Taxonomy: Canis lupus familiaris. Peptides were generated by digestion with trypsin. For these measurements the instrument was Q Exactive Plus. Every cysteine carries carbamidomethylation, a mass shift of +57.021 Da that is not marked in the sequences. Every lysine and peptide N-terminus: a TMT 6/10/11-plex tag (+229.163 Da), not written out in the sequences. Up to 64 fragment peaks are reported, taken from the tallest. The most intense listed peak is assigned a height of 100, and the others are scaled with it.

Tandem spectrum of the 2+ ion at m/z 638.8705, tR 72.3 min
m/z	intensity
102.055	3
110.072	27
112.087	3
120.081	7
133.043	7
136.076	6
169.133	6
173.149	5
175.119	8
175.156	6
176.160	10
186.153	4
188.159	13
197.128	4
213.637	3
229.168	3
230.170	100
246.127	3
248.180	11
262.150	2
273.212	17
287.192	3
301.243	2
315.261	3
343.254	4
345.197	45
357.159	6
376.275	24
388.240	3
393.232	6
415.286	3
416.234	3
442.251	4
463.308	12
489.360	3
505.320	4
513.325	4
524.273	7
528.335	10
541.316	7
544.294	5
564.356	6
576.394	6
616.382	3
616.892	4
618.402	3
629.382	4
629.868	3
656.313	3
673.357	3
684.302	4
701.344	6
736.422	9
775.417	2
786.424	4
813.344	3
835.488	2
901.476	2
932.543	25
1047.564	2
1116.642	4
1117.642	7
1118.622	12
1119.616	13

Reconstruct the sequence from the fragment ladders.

The precursor at m/z 638.8705 with charge 2+ has a neutral mass of 1275.726 Da.

y ions in order from the C-terminus, measured from water plus a proton (19.018):
y1 376.275: +357.257 = K(+229.16)
y2 463.308: +87.033 = S
y3 576.394: +113.086 = L/I
y4 736.422: +160.028 = C(+57.02)
y5 835.488: +99.066 = V
y6 932.543: +97.055 = P
What remains between the final y ion and the whole peptide (MH+)? 344.19 = D with the terminal +229.16

b-ion series, N-terminus onward, starting at 1.007 (a proton):
b1 345.197: +344.190 = D with the terminal +229.16
b2 442.251: +97.054 = P
b3 541.316: +99.065 = V
b4 701.344: +160.028 = C(+57.02)
b6 901.476: +200.132 = possibly L/I + S, or T + V
From the last b ion to the whole peptide (MH+, less water): 357.25 = K(+229.16)

It matches DPVCLSK, which is 1275.726 Da by calculation. The steps do not tell L from I, so the letters chosen there are not shown by the ladders.

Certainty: confident, 99%
Annotation: 133.04 = immonium C(cam), 230.17 = tag ion, 345.20 = b1, 357.16 = internal PVC, 376.28 = y1, 442.25 = b2, 463.31 = y2, 513.33 = a3, 541.32 = b3, 576.39 = y3, 629.87 = precursor-H2O++, 673.36 = a4, 701.34 = b4, 736.42 = y4, 835.49 = y5, 901.48 = b6, 932.54 = y6